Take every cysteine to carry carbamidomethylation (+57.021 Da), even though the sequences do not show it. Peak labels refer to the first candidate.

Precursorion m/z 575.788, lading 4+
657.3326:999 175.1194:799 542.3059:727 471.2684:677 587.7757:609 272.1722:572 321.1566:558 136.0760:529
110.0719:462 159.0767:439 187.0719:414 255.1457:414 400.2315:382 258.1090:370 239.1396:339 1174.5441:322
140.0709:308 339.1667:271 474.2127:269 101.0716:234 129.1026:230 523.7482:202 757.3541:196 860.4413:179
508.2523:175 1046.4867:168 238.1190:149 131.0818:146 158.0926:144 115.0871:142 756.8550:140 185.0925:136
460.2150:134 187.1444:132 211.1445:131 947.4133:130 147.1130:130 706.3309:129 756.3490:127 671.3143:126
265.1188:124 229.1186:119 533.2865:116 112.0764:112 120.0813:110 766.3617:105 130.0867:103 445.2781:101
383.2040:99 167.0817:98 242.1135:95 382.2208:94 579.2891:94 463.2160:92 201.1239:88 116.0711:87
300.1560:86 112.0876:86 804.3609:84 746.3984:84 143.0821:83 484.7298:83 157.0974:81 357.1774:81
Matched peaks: 175.1194 -> y1 | 272.1722 -> y2 | 400.2315 -> y3 | 471.2684 -> y4 | 542.3059 -> y5 | 657.3326 -> y6 | 187.0719 -> b2 | 258.1090 -> b3 | 508.2523 -> b5 | 579.2891 -> b6 | 947.4133 -> b9 | 474.2127 -> b9++ | 1046.4867 -> b10 | 523.7482 -> b10++ | 1174.5441 -> b11 | 587.7757 -> b11++ | 158.0926 -> y1-NH3 | 255.1457 -> y2-NH3 | 382.2208 -> y3-H2O | 383.2040 -> y3-NH3 | 706.3309 -> b14-H2O++ | 756.8550 -> b15-H2O++ | 757.3541 -> b15-NH3++ | 159.0767 -> a2 | 115.0871 -> int(AA-CO) | 143.0821 -> int(AA) | 157.0974 -> int(PS-CO) | 167.0817 -> int(PS-H2O) | 185.0925 -> int(PS) | 201.1239 -> int(LD-CO) | 229.1186 -> int(LD) | 300.1560 -> int(LDA) | 357.1774 -> int(PSAT) | 101.0716 -> immonium Q | 110.0719 -> immonium H | 112.0876 -> immonium R-NH3
Suggested sequence: DAALHAACHVQPSATLDAAQPR [very strong, 99%]
PTMs: only the fixed ones; Chemical formula: C96H154N32O32S; Calculated monoisotopic mass: 2299.1128 Da; Backbone bonds with an ion: 13 of 21; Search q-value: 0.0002; Source protein: Superoxide dismutase [Cu-Zn] (SOD3, A0A9L0SUY6); Residues: 112-133; Measured neutral mass: 2299.123 Da

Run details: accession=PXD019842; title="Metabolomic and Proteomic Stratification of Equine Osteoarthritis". The sample comes from Equus caballus. Recorded for this sample: material: synovial fluid; extract: ProteoMiner depleted. Digestion of the proteins employed trypsin. The instrument used was Q Exactive.